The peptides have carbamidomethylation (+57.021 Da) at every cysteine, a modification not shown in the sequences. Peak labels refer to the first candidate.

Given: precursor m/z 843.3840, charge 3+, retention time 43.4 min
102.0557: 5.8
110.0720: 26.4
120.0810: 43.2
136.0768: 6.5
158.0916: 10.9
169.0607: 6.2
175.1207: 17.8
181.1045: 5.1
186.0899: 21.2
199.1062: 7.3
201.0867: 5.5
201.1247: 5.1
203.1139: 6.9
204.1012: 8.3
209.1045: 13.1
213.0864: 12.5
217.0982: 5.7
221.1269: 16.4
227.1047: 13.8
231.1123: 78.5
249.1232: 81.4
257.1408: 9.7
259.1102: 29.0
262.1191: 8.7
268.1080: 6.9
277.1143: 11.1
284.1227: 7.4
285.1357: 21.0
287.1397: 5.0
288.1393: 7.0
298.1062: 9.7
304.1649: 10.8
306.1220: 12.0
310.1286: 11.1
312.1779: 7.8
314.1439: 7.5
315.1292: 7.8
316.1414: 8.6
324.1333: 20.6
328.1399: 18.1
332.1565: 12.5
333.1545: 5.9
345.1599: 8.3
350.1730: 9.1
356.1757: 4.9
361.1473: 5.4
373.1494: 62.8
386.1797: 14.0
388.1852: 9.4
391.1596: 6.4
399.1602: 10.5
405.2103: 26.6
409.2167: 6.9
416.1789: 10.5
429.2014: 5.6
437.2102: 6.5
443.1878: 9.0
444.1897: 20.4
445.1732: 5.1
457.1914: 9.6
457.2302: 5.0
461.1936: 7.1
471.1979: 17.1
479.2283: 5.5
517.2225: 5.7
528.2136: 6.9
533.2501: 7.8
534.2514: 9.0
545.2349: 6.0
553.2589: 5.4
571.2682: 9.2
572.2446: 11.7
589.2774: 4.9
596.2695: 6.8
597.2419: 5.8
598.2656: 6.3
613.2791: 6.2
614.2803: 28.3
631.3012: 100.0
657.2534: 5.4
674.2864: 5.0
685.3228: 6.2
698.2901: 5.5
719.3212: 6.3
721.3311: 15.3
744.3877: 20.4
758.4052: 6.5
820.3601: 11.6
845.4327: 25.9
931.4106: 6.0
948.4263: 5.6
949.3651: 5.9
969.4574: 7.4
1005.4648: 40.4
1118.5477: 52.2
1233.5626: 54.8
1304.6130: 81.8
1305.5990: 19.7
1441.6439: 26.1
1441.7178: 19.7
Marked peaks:
175.1207,y1 +R
304.1649,y2 +E
405.2103,y3 +T
534.2514,y4 +E
631.3012,y5 +P
744.3877,y6 +L
845.4327,y7 +T
1005.4648,y8 +C
1118.5477,y9 +I
1233.5626,y10 +D
1304.6130,y11 +A
721.3311,y12^2+ +H
969.4574,y16^2+
277.1143,b2 +EF
391.1596,b3 +N
158.0916,y1-NH3
287.1397,y2-NH3
388.1852,y3-NH3
517.2225,y4-NH3
614.2803,y5-NH3
259.1102,b2-H2O
373.1494,b3-H2O
444.1897,b4-H2O
445.1732,b4-NH3
674.2864,b6-H2O
102.0557,a1
249.1232,a2
201.0867,int. AE
209.1045,int. HA
257.1408,int. FH-CO
262.1191,int. FN
285.1357,int. FH
315.1292,int. NAE
333.1545,int. FNA
350.1730,int. TFT
386.1797,int. TFH
416.1789,int. NAET
437.2102,int. HADI
457.1914,int. PETE
471.1979,int. FHAD
533.2501,int. FTFH
110.0720,immonium H
120.0810,immonium F
Sequences that fit:
  EFNAETFTFHADICTLPETER: 0.99
Modifications: only the fixed ones
Molecular formula: C111H162N28O38S
Monoisotopic mass: 2527.1326 Da
Explained intensity: 62%
Backbone bonds with an ion: 15 of 20
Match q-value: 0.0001
Source protein: Albumin (ALB, P49065)
Protein positions: 525-545
Protein's organism: Oryctolagus cuniculus
Measured neutral mass: 2527.130 Da
Residues whose order the peaks leave open: E1-F2, A4-E5, T6-F9

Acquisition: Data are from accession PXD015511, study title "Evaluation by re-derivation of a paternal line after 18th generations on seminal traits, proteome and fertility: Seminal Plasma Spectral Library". Material from Oryctolagus cuniculus was analysed. Sample details: strain: paternal line R; material: seminal plasma; extract: 1D SDS-PAGE gel slices, in-gel trypsin digest. The proteins underwent trypsin digestion. Data were collected on TripleTOF 5600.